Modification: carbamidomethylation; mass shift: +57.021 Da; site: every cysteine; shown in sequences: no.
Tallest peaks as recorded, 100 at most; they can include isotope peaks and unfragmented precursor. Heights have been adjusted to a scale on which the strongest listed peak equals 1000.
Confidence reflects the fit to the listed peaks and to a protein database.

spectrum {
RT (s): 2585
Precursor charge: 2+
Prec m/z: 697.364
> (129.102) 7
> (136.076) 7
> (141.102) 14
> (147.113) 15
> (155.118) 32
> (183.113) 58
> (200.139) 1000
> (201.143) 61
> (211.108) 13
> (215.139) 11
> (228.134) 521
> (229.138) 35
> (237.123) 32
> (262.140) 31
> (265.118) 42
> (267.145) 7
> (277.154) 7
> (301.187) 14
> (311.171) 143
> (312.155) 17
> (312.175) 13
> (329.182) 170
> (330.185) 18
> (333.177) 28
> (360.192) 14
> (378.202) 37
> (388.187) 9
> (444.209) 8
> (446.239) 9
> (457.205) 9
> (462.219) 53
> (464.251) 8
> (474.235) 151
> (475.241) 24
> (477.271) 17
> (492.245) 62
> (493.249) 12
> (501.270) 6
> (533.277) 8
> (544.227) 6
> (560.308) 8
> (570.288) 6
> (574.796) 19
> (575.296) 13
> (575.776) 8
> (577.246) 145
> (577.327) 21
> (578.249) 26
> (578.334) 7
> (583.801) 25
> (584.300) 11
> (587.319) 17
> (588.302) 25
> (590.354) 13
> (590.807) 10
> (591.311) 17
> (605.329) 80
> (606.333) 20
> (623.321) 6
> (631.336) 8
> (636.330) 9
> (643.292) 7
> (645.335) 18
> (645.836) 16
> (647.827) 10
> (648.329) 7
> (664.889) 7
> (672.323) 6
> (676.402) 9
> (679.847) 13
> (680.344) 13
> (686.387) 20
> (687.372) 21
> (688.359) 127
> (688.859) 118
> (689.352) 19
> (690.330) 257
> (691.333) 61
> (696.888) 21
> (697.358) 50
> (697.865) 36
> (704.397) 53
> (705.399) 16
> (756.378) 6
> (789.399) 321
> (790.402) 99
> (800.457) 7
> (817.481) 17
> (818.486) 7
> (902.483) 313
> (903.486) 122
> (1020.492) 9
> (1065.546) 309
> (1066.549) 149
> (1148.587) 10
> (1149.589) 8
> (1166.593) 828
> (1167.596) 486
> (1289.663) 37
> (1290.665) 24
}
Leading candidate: NITYLVLDEADK - 0.99
Backbone bonds with an ion: 10 of 11
Explained peaks: 129.102 -> y1-H2O, 136.076 -> immonium Y, 147.113 -> y1, 200.139 -> a2, 201.143 -> a2 iso1, 211.108 -> b2-NH3, 215.139 -> internal IT, 228.134 -> b2, 229.138 -> b2 iso1, 237.123 -> internal TY-CO, 262.140 -> y2, 265.118 -> internal TY, 277.154 -> internal YL, 301.187 -> a3, 311.171 -> b3-H2O, 312.155 -> b3-NH3, 312.175 -> b3-H2O iso1, 329.182 -> b3, 330.185 -> b3 iso1, 333.177 -> y3, 360.192 -> internal ITY-H2O, 378.202 -> internal ITY, 444.209 -> y4-H2O, 462.219 -> y4, 464.251 -> a4, 474.235 -> b4-H2O, 475.241 -> b4-H2O iso1, 477.271 -> internal TYLV, 492.245 -> b4, 493.249 -> b4 iso1, 533.277 -> y9^2, 574.796 -> y10-H2O^2, 575.296 -> y10-H2O^2 iso1, 577.246 -> y5, 578.249 -> y5 iso1, 583.801 -> y10^2, 584.300 -> y10^2 iso1, 587.319 -> b5-H2O, 588.302 -> b5-NH3, 605.329 -> b5, 606.333 -> b5 iso1, 631.336 -> y11-H2O^2, 672.323 -> y6-H2O, 676.402 -> a6, 686.387 -> b6-H2O, 687.372 -> b6-NH3, 688.359 -> p-H2O^2, 688.859 -> p-H2O^2 iso1, 690.330 -> y6, 691.333 -> y6 iso1, 704.397 -> b6, 705.399 -> b6 iso1, 789.399 -> y7, 790.402 -> y7 iso1, 800.457 -> b7-NH3, 817.481 -> b7, 818.486 -> b7 iso1, 902.483 -> y8, 903.486 -> y8 iso1, 1065.546 -> y9, 1066.549 -> y9 iso1, 1148.587 -> y10-H2O, 1149.589 -> y10-H2O iso1, 1166.593 -> y10, 1167.596 -> y10 iso1

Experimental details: Conditions of this sample: run type: standard. Precursor fragmentation: HCD. Origin: chemical peptide synthesis.